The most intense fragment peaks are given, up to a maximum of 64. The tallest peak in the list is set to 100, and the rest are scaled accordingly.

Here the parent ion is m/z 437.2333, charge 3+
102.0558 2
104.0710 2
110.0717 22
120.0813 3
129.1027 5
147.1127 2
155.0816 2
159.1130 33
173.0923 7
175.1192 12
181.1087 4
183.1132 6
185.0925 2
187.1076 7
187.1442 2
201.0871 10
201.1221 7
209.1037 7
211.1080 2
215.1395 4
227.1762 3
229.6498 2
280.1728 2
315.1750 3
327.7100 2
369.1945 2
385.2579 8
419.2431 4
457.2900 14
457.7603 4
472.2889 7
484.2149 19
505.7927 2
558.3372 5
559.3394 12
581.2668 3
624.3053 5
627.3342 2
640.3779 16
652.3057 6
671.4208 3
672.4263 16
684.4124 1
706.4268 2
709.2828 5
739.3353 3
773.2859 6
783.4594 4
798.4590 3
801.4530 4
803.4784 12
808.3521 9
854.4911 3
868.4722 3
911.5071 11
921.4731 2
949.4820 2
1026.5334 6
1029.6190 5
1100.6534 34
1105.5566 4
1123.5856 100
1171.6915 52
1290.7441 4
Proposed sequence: SVPDRDPASPLR (99%)
PTMs: none
Calculated mass: 1308.6786 Da
Mass error: -0.4 ppm
Intensity explained: 41%
Cleavages seen: 7 of 11
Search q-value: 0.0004
Source protein: Transmembrane glycoprotein NMB (GPNMB, Q14956)
Location: 484-495
Precursor neutral mass: 1308.678 Da
Fragment ions:
a2+: 159.1130
y1+: 175.1192
b2+: 187.1076
y3+: 385.2579
y4+: 472.2889
PDRD internal: 484.2149
PDRDP internal: 581.2668
y6+: 640.3779
b6-H2O+: 652.3057
y8+: 911.5071
y9+: 1026.5334
y10+: 1123.5856

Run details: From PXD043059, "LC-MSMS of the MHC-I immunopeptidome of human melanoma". Source species: Homo sapiens. Conditions of this sample: extract: MHC class I immunoprecipitated peptides. Data were acquired on peptides that had not been treated with a protease. Data were collected on orbitrap.